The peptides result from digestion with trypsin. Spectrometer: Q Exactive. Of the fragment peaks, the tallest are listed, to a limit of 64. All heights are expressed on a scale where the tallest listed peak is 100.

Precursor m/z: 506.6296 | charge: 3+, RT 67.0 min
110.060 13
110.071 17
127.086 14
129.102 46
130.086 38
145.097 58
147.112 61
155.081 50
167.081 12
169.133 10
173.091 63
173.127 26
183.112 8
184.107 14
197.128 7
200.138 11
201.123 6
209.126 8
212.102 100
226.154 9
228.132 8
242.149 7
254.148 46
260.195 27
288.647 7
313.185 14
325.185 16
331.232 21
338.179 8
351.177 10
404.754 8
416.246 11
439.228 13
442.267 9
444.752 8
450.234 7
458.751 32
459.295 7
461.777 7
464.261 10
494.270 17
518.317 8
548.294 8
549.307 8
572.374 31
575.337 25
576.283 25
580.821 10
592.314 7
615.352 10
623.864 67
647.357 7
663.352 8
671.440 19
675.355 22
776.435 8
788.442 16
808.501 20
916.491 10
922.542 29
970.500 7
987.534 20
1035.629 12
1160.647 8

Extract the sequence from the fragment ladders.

For precursor m/z 506.6296 and charge 3+: neutral mass 1516.867 Da.

y fragments, read from the C-terminus, starting with one water and one proton (19.018):
y1 147.112: +128.094 = K
y2 260.195: +113.083 = L/I
y3 331.232: +71.037 = A
y4 459.295: +128.063 = Q
y5 572.374: +113.079 = L/I
y6 671.440: +99.066 = V
y7 808.501: +137.061 = H
y8 922.542: +114.041 = N
y9 1035.629: +113.087 = L/I
Remaining mass between the last y ion and MH+: 482.25 = a gap, left open

What the steps support is [482.25 Da]LNHVLQALK; they leave the rest open. Any L could be I.

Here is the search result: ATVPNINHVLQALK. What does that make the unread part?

ATVPN accounts for the 482.25 gap (calc. 482.249).
Calculated mass 1516.873 Da; observed 1516.867 Da.

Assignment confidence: 0.99
Fragment assignments:
110.071 → imm(H)
129.102 → y1-H2O
130.086 → y1-NH3
145.097 → a2
147.112 → y1
155.081 → b2-H2O
169.133 → int. VP-CO
173.091 → b2
173.127 → int. TV-CO
183.112 → int. TV-H2O
184.107 → int. PN-CO
197.128 → int. VP
200.138 → int. NI-CO
201.123 → int. TV
212.102 → int. PN
228.132 → int. NI
242.149 → int. LQ
254.148 → b3-H2O
260.195 → y2
313.185 → int. LQA
325.185 → int. PNI
331.232 → y3
351.177 → int. NHV
404.754 → y7²⁺
416.246 → y11³⁺
439.228 → int. PNIN
442.267 → y4-NH3
459.295 → y4
461.777 → y8²⁺
464.261 → int. INHV
518.317 → y9²⁺
572.374 → y5
575.337 → y10²⁺
576.283 → int. PNINH
615.352 → y11-NH3²⁺
623.864 → y11²⁺
671.440 → y6
675.355 → int. PNINHV
808.501 → y7
922.542 → y8
1035.629 → y9